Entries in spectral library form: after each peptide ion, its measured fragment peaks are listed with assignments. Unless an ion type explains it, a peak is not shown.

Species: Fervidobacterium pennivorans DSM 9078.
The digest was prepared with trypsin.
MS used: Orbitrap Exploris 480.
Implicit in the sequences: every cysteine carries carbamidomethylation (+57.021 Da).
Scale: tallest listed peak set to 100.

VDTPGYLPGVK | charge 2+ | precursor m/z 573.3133
- 1046.558|11 "y10"
- 830.478|70 "y8"
- 733.424|52 "y7"
- 676.407|15 "y6"
- 514.773|13 "y10-H2O^2+"
- 513.337|14 "y5"
- 457.256|11 "y9-H2O^2+"
- 431.227|10 "PGYL internal"
- 415.741|78 "y8^2+"
- 400.255|100 "y4"
- 318.144|20 "PGY internal"
- 316.152|10 "b3"
- 254.149|10 "PGV internal"
- 229.155|10 "y2-NH3"
- 215.102|79 "b2"
- 187.108|27 "a2"
- 147.112|31 "y1"
- 136.075|53 "Imm-Y"
- 130.086|15 "y1-NH3"
- 129.102|73 "y1-H2O"
Match confidence: very high, 99%

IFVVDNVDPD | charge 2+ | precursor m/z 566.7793
- 787.444|3 "b7"
- 688.372|3 "b6"
- 671.336|4 "b6-NH3"
- 428.214|4 "VVDN internal"
- 360.228|14 "b3"
- 346.124|9 "y3"
- 329.144|10 "VDN internal"
- 328.111|3 "y3-H2O"
- 261.159|35 "b2"
- 247.145|4 "FV internal"
- 233.164|20 "a2"
- 231.097|100 "y2"
- 230.077|8 "DN internal"
- 215.103|3 "VD internal"
- 213.087|7 "y2-H2O"
- 120.081|37 "Imm-F"
Match confidence: very high, 98%

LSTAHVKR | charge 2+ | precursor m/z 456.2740
- 798.458|83 "y7"
- 711.426|76 "y6"
- 610.379|61 "y5"
- 609.336|5 "b6"
- 539.341|73 "y4"
- 510.268|8 "b5"
- 482.271|6 "a5"
- 447.270|11 "prec-H2O^2+"
- 402.283|44 "y3"
- 399.733|100 "y7^2+"
- 391.224|6 "y7-NH3^2+"
- 390.728|10 "y7-H2O^2+"
- 373.210|10 "b4"
- 356.217|56 "y6^2+"
- 347.211|20 "y6-H2O^2+"
- 310.151|7 "TAH internal"
- 305.693|38 "y5^2+"
- 303.214|22 "y2"
- 284.161|25 "b3-H2O"
- 270.174|61 "y4^2+"
- 237.135|6 "HV internal"
- 209.103|16 "AH internal"
- 201.123|24 "b2"
- 189.087|6 "ST internal"
- 183.113|9 "b2-H2O"
- 181.109|6 "AH-CO internal"
- 175.119|65 "y1"
- 173.128|39 "a2"
- 171.076|6 "ST-H2O internal"
Match confidence: very high, 99%

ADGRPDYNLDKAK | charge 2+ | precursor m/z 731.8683
- 1245.581|21 "b11"
- 1117.489|78 "b10"
- 1063.544|15 "y9"
- 1002.462|23 "b9"
- 974.461|14 "a9"
- 889.380|22 "b8"
- 851.463|9 "y7"
- 658.816|26 "b12^2+"
- 649.811|14 "b12-H2O^2+"
- 638.835|76 "y11^2+"
- 612.273|20 "b6"
- 426.210|8 "DGRP internal"
- 400.193|16 "b4"
- 346.245|32 "y3"
- 218.150|39 "y2"
- 200.138|10 "y2-H2O"
- 147.113|22 "y1"
- 136.076|50 "Imm-Y"
- 130.086|9 "y1-NH3"
- 129.102|100 "y1-H2O"
Match confidence: very high, 99%